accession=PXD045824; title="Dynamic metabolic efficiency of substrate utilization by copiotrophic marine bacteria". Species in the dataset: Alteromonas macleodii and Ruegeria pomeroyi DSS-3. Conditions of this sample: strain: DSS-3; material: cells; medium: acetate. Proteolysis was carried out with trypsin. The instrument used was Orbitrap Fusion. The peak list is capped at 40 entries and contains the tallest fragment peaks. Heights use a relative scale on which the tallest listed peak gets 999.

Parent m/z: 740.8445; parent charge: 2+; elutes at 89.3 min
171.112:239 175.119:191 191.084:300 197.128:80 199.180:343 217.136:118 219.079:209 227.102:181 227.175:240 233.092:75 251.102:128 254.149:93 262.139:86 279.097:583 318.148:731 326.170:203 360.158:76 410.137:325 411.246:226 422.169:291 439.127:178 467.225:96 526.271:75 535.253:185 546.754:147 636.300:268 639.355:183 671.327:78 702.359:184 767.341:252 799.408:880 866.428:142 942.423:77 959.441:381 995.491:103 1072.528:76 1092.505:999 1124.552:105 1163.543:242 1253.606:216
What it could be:
1) GLM(ox)APEVMTLC(cam)DK: 0.99
Chemical formula: C61H105N15O21S3 | Error: -1.8 ppm | Intensity explained: 40% | Cleavages seen: 8 of 12 | Taxon: Ruegeria pomeroyi | Observed mass: 1479.674 Da | Order not fixed by the main ion series: G1-L2, P5-V7, D12-K13
Identified fragments: {"171.112": "b2", "254.149": "b3-CH4SO", "262.139": "y2", "318.148": "b3", "326.170": "int PEV", "360.158": "int EVM", "422.169": "y3", "535.253": "y4", "546.754": "y9 2+", "636.300": "y5", "767.341": "y6", "1092.505": "y9", "1163.543": "y10"}
Likely interfering peptide: YDMIC(cam)PPNSAWK, charge 2, m/z 741.33; its peaks: b2 279.097, b3 410.137, y6 702.359, y7 799.408, y8 959.441, y9 1072.528